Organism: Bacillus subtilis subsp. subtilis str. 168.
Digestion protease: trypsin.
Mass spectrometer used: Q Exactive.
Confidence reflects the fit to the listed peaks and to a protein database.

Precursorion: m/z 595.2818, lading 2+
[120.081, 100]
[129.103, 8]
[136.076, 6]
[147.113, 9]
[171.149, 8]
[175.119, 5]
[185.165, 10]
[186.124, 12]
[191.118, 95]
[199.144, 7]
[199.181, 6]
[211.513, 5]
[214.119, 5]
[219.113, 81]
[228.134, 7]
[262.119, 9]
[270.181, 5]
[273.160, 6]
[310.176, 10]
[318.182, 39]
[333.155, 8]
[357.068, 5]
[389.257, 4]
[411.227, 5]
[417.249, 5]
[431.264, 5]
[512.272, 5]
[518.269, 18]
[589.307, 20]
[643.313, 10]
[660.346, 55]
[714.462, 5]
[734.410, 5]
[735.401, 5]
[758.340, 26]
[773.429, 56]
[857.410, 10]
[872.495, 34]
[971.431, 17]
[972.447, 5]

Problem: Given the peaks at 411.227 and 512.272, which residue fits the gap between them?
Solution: The match is threonine (T): gap 101.045, residue mass 101.048.

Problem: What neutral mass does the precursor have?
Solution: 1188.549 Da, i.e. (m/z − 1.00728) × 2.

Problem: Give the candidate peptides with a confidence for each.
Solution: AFNVDMTTYK - 0.99

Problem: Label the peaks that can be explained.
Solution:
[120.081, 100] imm. F
[129.103, 8] y1-H2O
[136.076, 6] imm. Y
[147.113, 9] y1
[171.149, 8] unassigned
[175.119, 5] unassigned
[185.165, 10] unassigned
[186.124, 12] NV-CO internal
[191.118, 95] a2
[199.144, 7] unassigned
[199.181, 6] unassigned
[211.513, 5] unassigned
[214.119, 5] NV internal
[219.113, 81] b2
[228.134, 7] unassigned
[262.119, 9] FN internal
[270.181, 5] unassigned
[273.160, 6] unassigned
[310.176, 10] y2
[318.182, 39] unassigned
[333.155, 8] b3
[357.068, 5] unassigned
[389.257, 4] unassigned
[411.227, 5] y3
[417.249, 5] unassigned
[431.264, 5] unassigned
[512.272, 5] y4
[518.269, 18] unassigned
[589.307, 20] unassigned
[643.313, 10] y5
[660.346, 55] unassigned
[714.462, 5] unassigned
[734.410, 5] unassigned
[735.401, 5] unassigned
[758.340, 26] y6
[773.429, 56] unassigned
[857.410, 10] y7
[872.495, 34] unassigned
[971.431, 17] unassigned
[972.447, 5] unassigned

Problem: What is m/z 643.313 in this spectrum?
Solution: At m/z 643.313: y5, corresponding to the last 5 residues (MTTYK), charge 1+.